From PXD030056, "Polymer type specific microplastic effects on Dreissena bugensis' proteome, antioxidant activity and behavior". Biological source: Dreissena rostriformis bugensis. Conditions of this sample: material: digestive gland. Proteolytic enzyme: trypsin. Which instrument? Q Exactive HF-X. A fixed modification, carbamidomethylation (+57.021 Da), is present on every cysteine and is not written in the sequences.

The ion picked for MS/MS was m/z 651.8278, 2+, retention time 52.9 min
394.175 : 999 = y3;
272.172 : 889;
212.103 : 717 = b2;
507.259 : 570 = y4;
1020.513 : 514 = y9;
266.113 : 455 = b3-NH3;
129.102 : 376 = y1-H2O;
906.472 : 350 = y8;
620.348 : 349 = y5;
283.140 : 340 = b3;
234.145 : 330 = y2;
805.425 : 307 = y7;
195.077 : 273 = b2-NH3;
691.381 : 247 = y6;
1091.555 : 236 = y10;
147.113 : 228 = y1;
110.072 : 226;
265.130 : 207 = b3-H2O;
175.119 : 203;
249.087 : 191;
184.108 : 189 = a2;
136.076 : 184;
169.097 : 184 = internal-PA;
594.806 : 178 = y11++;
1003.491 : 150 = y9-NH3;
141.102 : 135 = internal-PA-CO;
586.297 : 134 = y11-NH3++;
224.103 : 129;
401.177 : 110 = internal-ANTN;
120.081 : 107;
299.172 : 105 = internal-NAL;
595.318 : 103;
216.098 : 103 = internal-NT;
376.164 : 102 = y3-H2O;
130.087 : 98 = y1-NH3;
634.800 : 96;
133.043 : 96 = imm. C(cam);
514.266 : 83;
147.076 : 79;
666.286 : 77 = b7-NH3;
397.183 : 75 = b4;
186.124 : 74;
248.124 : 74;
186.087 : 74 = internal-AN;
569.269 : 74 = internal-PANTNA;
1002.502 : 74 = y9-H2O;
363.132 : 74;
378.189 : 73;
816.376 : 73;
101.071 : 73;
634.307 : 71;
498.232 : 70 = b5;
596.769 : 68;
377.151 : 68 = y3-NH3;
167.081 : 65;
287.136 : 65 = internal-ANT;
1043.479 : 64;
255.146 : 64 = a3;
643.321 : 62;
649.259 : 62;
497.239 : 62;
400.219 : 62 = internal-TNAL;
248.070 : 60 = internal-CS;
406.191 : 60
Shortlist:
1. NPANTNALICSK: 99%
Modified residues: only the fixed ones
Precursor error: +1.0 ppm
Share of listed intensity explained: 73%
Backbone bonds with an ion: 11 of 11
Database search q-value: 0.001
Neutral mass: 1301.641 Da
Termini: one end was not made by the enzyme
Residues whose order the peaks leave open: none